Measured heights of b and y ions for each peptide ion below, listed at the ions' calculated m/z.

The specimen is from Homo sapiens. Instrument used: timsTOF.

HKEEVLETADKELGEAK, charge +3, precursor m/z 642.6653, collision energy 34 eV
218.150; 358 "y2"
404.214; 290 "y4"
517.298; 329 "y5"
524.246; 301 "b4"
531.277; 176 "y10++"
595.799; 772 "y11++"
623.315; 307 "b5"
646.341; 142 "y6"
736.399; 392 "b6"
790.402; 488 "b14++"
830.917; 210 "y15++"
854.923; 999 "b15++"
865.441; 148 "b7"
889.463; 261 "y8"
894.965; 397 "y16++"
960.500; 301 "y9"
966.489; 278 "b8"
1152.553; 295 "b10"

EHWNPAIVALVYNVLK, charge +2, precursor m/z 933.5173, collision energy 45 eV
260.197; 527 "y2"
267.109; 718 "b2"
359.265; 818 "y3"
453.188; 999 "b3"
567.231; 790 "b4"
636.372; 91 "y5"
735.321; 109 "b6"
735.440; 245 "y6"
848.405; 954 "b7"
848.524; 354 "y7"
919.561; 245 "y8"
947.473; 281 "b8"
1018.510; 272 "b9"
1018.630; 345 "y9"
1131.595; 82 "b10"
1299.803; 436 "y12"
1413.846; 82 "y13"

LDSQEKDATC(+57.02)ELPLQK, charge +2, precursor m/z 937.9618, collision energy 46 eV
316.150; 961 "b3"
444.209; 835 "b4"
485.308; 493 "y4"
598.392; 126 "y5"
701.346; 619 "b6"
816.373; 999 "b7"
887.411; 443 "b8"
887.466; 594 "y7"
988.458; 835 "b9"
1148.489; 746 "b10"

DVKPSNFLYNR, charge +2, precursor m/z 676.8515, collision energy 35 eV
343.198; 795 "b3"
452.225; 365 "y3"
565.309; 902 "y4"
712.378; 516 "y5"
788.394; 935 "b7"
826.421; 774 "y6"
913.453; 462 "y7"
1010.505; 999 "y8"
1138.600; 247 "y9"

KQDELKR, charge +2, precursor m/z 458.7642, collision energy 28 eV
257.161; 318 "b2"
416.298; 443 "y3"
545.341; 93 "y4"
614.314; 291 "b5"
660.367; 999 "y5"
742.409; 404 "b6"
788.426; 476 "y6"

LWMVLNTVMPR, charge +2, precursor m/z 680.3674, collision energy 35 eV
272.172; 453 "y2"
300.171; 688 "b2"
403.212; 336 "y3"
431.211; 697 "b3"
530.280; 999 "b4"
717.371; 781 "y6"
830.455; 403 "y7"
929.524; 319 "y8"
1060.564; 84 "y9"

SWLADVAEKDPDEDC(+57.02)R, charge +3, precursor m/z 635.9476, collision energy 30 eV
274.119; 566 "b2"
335.150; 371 "y2"
387.203; 239 "b3"
517.714; 420 "y8++"
573.267; 239 "b5"
579.219; 411 "y4"
582.235; 327 "y9++"
617.754; 300 "y10++"
667.288; 637 "y11++"
724.802; 345 "y12++"
760.320; 703 "y13++"
791.299; 292 "y6"
816.862; 999 "y14++"
906.326; 323 "y7"
1034.421; 327 "y8"
1163.463; 491 "y9"